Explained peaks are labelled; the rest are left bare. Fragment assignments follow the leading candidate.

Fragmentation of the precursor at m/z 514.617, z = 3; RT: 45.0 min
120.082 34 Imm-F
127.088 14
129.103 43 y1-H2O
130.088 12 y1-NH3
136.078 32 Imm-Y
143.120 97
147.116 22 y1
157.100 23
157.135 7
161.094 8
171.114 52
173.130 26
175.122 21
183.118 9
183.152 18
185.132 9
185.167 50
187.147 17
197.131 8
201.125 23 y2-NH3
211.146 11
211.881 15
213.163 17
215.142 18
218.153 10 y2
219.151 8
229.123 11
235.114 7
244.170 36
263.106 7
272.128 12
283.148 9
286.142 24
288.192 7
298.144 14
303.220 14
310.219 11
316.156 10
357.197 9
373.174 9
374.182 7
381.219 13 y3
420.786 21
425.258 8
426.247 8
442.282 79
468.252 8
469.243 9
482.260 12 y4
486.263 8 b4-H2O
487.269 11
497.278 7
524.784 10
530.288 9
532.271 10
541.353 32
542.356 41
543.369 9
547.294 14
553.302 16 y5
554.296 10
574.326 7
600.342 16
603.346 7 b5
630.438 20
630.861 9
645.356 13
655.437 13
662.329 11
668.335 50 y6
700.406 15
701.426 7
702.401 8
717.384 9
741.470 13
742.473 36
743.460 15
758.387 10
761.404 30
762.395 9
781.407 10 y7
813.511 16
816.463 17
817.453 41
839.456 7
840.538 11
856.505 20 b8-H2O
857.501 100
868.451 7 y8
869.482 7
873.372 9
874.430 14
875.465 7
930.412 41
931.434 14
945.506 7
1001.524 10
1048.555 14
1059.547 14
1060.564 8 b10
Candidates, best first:
1) LKDFVASIDATYAK (confidence 0.90)
Modifications: none; Calculated monoisotopic mass: 1540.8137 Da; Cleavages seen: 9 of 13; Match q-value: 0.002; Protein match: DNA replication licensing factor MCM3 (MCM3, P25205); Measured neutral mass: 1540.829 Da

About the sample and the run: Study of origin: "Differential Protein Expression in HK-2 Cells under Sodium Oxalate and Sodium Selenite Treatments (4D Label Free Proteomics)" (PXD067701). The sample material stems from Homo sapiens. Recorded for this sample: strain: HK-2; material: cells. Enzyme: trypsin. Peptides were fragmented with HCD and the spectra were recorded on Q Exactive.